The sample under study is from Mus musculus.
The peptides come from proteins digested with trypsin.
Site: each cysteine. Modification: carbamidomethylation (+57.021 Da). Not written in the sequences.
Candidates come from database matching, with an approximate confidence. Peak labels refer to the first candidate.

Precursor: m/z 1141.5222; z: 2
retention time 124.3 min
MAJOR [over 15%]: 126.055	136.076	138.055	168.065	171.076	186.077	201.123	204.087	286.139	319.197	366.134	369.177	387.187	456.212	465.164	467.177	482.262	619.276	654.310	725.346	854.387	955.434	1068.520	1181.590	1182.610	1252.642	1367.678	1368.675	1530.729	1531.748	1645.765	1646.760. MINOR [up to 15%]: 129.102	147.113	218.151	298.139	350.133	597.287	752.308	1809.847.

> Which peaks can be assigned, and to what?
147.113: y1 +K, 218.151: y2 +A, 319.197: y3 +T, 482.262: y4 +Y, 597.287: y5 +D, 654.310: y6 +G, 725.346: y7 +A, 854.387: y8 +E, 955.434: y9 +T, 1068.520: y10 +L, 1252.642: y12 +AI, 1367.678: y13 +D, 1530.729: y14 +Y, 1645.765: y15 +D, 286.139: b3 +ADV, 387.187: b4 +T, 752.308: b7 +SYD, 129.102: y1-H2O, 201.123: y2-NH3, 369.177: b4-H2O, 456.212: b5-H2O, 619.276: b6-H2O, 350.133: int(YDA), 465.164: int(DYDA), 467.177: int(TSYD), 136.076: imm Y, 1368.675: y13 isotope, 1646.760: y15 isotope

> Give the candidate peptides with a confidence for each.
ADVTSYDYDAILTEAGDYTAK (confidence 99%)

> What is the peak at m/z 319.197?
Ion y3 is the peak at m/z 319.197: the last 3 residues (TAK), charge 1+.